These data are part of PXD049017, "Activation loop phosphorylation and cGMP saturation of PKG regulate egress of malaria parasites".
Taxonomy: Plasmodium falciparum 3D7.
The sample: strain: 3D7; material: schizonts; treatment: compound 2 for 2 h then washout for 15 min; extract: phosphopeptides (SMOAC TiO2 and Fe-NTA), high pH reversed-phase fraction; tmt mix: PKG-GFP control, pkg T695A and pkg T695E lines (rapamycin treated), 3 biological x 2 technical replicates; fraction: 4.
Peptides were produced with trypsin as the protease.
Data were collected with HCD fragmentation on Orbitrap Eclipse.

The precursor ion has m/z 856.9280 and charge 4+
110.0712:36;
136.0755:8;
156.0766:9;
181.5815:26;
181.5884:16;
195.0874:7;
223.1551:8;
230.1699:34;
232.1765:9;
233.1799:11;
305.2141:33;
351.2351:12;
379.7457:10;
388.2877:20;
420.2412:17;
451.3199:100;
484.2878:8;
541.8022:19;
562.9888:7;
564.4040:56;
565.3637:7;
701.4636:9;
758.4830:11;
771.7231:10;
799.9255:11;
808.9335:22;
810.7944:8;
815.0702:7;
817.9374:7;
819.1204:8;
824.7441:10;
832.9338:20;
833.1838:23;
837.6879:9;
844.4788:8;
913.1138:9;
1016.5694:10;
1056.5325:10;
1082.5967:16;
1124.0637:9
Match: (tmtpro)-DK(tmtpro)DNGK(tmtpro)DS(ph)DYYDEEGHIK(tmtpro), probability 65%; or (tmtpro)-DK(tmtpro)DNGK(tmtpro)DSDYY(ph)DEEGHIK(tmtpro), probability 10%; or (tmtpro)-DK(tmtpro)DNGK(tmtpro)DSDY(ph)YDEEGHIK(tmtpro), probability 10%
Species: Plasmodium falciparum | Measured neutral mass: 3423.683 Da
Labelled peaks for the first candidate: H immonium = 110.0712; Y immonium = 136.0755; internal GH = 195.0874; cleaved tag = 305.2141; y3 2+ = 351.2351; y4 2+ = 379.7457; b1 = 420.2412; y1 = 451.3199; b3 2+ = 484.2878; y2 = 564.4040; y3 = 701.4636; y4 = 758.4830; y6 = 1016.5694